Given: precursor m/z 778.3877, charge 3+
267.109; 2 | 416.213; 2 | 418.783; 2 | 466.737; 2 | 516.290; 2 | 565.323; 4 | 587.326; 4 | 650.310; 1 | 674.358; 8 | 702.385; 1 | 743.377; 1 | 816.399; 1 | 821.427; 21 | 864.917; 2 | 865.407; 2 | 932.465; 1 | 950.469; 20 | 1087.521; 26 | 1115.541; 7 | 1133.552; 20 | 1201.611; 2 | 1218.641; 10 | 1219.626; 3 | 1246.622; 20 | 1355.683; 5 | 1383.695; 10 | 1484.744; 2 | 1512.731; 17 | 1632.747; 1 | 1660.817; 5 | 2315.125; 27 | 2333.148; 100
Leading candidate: RLTGHHETSNIHEFSAGVANR [very strong]
Formula: C98H153N35O32; Calculated monoisotopic mass: 2332.1421 Da; Precursor error: -0.3 ppm; Bond coverage: 11 of 20; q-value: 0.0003; Precursor neutral mass: 2332.141 Da
Annotation: 516.290 y5, 587.326 y6 +A, 674.358 y7 +S, 821.427 y8 +F, 950.469 y9 +E, 1087.521 y10 +H, 816.399 y15++, 565.323 b5, 702.385 b6 +H, 416.213 b7++ +E, 932.465 b8 +T, 466.737 b8++, 1133.552 b10 +SN, 1246.622 b11 +I, 1383.695 b12 +H, 1512.731 b13 +E, 1484.744 y14-H2O, 1115.541 b10-H2O, 864.917 b15-H2O++, 865.407 b15-NH3++, 1218.641 a11, 2333.148 precursor, 267.109 int. HE

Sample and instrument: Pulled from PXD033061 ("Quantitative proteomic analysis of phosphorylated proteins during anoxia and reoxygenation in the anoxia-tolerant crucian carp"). The sample originates from Carassius carassius. Sample details: material: brain; extract: phosphopeptides (TiO2 enrichment). The protease used was trypsin. The instrument was Q Exactive.